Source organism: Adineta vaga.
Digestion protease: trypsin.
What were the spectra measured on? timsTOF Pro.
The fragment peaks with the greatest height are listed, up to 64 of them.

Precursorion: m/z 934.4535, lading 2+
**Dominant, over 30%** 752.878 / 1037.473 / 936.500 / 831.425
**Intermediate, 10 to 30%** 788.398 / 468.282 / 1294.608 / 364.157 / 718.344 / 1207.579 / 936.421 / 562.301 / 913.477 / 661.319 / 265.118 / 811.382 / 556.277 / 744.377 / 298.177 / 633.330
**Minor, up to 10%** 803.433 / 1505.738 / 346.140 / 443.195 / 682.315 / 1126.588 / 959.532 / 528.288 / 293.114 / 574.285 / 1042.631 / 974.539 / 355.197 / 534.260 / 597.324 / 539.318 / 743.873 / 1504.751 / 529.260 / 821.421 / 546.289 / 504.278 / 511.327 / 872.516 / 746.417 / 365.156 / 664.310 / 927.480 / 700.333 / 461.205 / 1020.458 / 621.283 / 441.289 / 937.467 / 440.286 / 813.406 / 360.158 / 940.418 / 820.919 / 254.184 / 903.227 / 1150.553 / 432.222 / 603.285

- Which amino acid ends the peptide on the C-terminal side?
  That is lysine (K).

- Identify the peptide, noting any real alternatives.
  EYAPISGIPEFC(cam)QASAK (99%)

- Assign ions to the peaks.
  y14++ 752.878; y9 1037.473; b8 831.425; y15++ 788.398; internal-PISGI 468.282; y12 1294.608; b7 718.344; y11 1207.579; b6 661.319; a2 265.118; y7 811.382; b5-H2O 556.277; internal-PIS 298.177; a6 633.330; a8 803.433; b3-H2O 346.140; b4-H2O 443.195; b2 293.114; b5 574.285; internal-PISG 355.197; y14-H2O++ 743.873; y14 1504.751; a5 546.289; y5 504.278; y6 664.310; b7-H2O 700.333; b4 461.205; y9-NH3 1020.458; b8-H2O 813.406; y8 940.418; y10 1150.553

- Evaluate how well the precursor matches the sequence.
  m/z calculated: 934.4484. Resulting error: +5.5 ppm.

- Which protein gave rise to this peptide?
  Aspartate aminotransferase (EDS130_LOCUS20877, A0A814QF44, Adineta ricciae), residues 121 to 137 (not unique: other genes encoding it, 2).